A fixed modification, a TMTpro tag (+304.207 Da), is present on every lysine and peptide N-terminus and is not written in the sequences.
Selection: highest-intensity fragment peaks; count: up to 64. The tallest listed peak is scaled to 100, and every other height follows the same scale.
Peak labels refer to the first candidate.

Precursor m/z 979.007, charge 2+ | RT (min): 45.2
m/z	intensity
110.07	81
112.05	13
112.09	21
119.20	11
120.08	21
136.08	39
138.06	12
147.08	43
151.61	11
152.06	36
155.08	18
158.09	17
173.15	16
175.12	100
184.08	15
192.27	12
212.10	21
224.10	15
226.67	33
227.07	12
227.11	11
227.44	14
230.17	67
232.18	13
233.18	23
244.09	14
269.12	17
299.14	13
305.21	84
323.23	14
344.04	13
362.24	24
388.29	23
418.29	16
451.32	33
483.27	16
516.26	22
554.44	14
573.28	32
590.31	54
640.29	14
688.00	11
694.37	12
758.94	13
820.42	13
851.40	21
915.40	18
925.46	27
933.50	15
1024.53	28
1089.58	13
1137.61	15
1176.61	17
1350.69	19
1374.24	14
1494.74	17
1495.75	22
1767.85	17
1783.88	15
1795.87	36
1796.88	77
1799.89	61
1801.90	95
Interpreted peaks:
- y(1) +R, 175.12
- y(5), 590.31
- y(7) +MV, 820.42
- y(8) +L, 933.50
- y(10) +GV, 1089.58
- y(11) +S, 1176.61
- y(13) +SS, 1350.69
- y(15) +GS, 1494.74
- b(1) +G, 362.24
- b(5), 694.37
- b(8) +SSG, 925.46
- b(9) +V, 1024.53
- b(10) +L, 1137.61
- y(1)-17, 158.09
- y(4)-17, 516.26
- y(5)-17, 573.28
- internal GPN, 269.12
- imm R-17, 112.09
- imm F, 120.08
- intact tag, 305.21
- y(15) isotope, 1495.75
Top hit: GTGSSSSGVLMVGPNFR 0.99
Modified residues: only the fixed ones
Formula: C77[13C]7H138N22[15N]2O27S
Calculated monoisotopic mass: 1956.0060 Da
Share of listed intensity explained: 36%
Bonds covered: 11 of 16
Organism: Homo sapiens

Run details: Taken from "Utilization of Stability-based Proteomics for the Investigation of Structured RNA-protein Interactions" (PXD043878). Sample origin: Homo sapiens. The sample: strain: LNCaP; material: nuclear lysate. The digest was prepared with trypsin. The mass spectrometer used was Orbitrap Exploris 480, with HCD as the fragmentation method.